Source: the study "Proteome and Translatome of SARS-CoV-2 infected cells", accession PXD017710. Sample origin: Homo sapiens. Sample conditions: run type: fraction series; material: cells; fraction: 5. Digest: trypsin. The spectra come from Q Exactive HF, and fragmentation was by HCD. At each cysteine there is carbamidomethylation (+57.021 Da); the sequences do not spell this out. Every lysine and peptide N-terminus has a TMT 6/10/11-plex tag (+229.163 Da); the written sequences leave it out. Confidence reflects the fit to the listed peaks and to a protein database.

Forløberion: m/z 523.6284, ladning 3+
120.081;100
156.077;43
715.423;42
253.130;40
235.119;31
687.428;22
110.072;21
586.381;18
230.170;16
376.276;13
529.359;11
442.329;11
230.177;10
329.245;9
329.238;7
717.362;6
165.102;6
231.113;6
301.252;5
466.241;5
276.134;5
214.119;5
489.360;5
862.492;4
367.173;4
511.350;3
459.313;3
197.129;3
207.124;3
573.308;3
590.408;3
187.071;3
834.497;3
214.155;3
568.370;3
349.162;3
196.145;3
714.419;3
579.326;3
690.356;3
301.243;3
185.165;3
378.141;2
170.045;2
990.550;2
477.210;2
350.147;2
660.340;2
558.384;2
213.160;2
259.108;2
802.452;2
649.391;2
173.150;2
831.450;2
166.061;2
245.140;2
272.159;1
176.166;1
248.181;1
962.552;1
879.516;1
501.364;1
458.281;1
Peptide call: VLSGEFQIVNPH (firm)
PTMs: only the fixed ones; Molecular formula: C69[13C]4H114N17[15N]O20; Precursor error: +4.6 ppm; Share of listed intensity explained: 79%; Cleavages seen: 11 of 11; Protein: Ribonucleoside-diphosphate reductase large subunit (RRM1, P23921); Species: Homo sapiens; Specificity: one end was not made by the enzyme; Residues whose order the peaks leave open: none
Assignments:
* 120.081 = immonium F
* 156.077 = y1
* 715.423 = b5
* 253.130 = y2
* 235.119 = y2-H2O
* 687.428 = a5
* 110.072 = immonium H
* 586.381 = b4
* 230.170 = intact tag
* 529.359 = b3
* 442.329 = b2
* 329.238 = b1
* 466.241 = y4
* 276.134 = FQ internal
* 214.119 = VN internal
* 862.492 = b6
* 367.173 = y3
* 511.350 = b3-H2O
* 187.071 = GE internal
* 834.497 = a6
* 568.370 = b4-H2O
* 349.162 = y3-H2O
* 579.326 = y5
* 690.356 = y6-NH3
* 301.243 = a1
* 185.165 = IV-CO internal
* 990.550 = b7
* 350.147 = y3-NH3
* 558.384 = a4
* 213.160 = IV internal
* 962.552 = a7
* 501.364 = a3